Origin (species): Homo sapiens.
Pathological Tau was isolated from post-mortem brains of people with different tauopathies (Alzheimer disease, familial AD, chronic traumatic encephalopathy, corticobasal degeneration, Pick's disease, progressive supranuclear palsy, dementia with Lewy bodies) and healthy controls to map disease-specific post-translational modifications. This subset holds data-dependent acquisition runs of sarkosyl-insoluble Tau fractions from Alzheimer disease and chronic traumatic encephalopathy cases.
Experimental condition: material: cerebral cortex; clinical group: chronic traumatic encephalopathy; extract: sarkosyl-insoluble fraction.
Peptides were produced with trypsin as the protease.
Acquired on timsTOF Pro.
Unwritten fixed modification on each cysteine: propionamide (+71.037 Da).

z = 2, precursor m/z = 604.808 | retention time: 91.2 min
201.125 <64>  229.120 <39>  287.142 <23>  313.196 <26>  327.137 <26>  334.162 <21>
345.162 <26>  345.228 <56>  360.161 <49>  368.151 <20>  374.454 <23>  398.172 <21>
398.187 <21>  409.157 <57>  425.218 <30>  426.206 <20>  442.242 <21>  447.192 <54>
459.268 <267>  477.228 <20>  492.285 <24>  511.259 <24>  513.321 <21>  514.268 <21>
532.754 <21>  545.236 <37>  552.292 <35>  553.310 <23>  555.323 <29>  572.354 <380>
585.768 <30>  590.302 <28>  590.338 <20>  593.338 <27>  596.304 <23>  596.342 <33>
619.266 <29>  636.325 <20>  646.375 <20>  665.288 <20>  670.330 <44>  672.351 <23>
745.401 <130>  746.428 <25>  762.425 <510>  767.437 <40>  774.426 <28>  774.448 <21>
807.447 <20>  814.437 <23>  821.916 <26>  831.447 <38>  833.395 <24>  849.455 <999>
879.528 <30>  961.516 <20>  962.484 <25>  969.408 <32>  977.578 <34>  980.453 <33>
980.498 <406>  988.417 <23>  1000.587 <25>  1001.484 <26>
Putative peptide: DLMSW[Trp->Kynurenin]INGIR [fairly confident]
Mods: oxidation to kynurenine on W5
Formula: C52H85N15O16S
Matched intensity: 73%
Bonds covered: 6 of 9
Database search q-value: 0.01
Source protein: Spectrin alpha chain, non-erythrocytic 1 (SPTAN1, Q13813)
Organism: Homo sapiens
Measured neutral mass: 1207.601 Da
Order not shown by the fragments: D1-L2, G8-R10
Peaks accounted for: 201.125 a2 | 229.120 b2 | 345.228 y3 | 360.161 b3 | 409.157 internal-MSW[Trp->Kynurenin] | 442.242 y4-NH3 | 447.192 b4 | 459.268 y4 | 555.323 y5-NH3 | 572.354 y5 | 596.304 parent-NH3 2+ | 619.266 b5-H2O | 745.401 y6-NH3 | 762.425 y6 | 831.447 y7-H2O | 849.455 y7 | 962.484 y8-H2O | 980.498 y8